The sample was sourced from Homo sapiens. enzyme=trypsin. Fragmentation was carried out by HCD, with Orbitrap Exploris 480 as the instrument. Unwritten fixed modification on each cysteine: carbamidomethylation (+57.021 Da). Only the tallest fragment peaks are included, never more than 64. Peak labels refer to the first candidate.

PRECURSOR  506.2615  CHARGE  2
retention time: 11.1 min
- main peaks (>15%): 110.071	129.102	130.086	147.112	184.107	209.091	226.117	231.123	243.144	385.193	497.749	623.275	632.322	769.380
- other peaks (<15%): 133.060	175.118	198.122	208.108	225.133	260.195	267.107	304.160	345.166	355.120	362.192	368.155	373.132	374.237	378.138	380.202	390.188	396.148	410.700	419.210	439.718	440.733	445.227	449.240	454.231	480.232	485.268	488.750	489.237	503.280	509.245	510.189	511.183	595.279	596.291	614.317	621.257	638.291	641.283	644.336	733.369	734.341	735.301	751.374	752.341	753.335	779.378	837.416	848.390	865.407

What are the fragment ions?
{"y1 +K": 147.112, "y2 +L": 260.195, "y3 +N": 374.237, "y4 +E": 503.280, "y5 +E": 632.322, "y6 +H": 769.380, "y6²⁺": 385.193, "y7²⁺ +K": 449.240, "b2 +NK": 243.144, "b3 +H": 380.202, "b4 +E": 509.245, "b5 +E": 638.291, "b7 +NL": 865.407, "y1-H2O": 129.102, "y1-NH3": 130.086, "y4-H2O": 485.268, "y6-H2O": 751.374, "b2-H2O": 225.133, "b2-NH3": 226.117, "b3-H2O": 362.192, "b5-NH3": 621.257, "b6-NH3": 735.301, "b6-NH3²⁺": 368.155, "b7-NH3": 848.390, "a7": 837.416, "p-NH3²⁺": 497.749, "internal HE": 267.107, "internal EEN": 373.132, "internal HEE-H2O": 378.138, "internal HEE": 396.148, "internal HEEN": 510.189, "imm H": 110.071}

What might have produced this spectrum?
NKHEENLK
Assignment confidence: 0.99

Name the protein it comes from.
Large ribosomal subunit protein uL29 (RPL35, P42766), residues 96 to 103.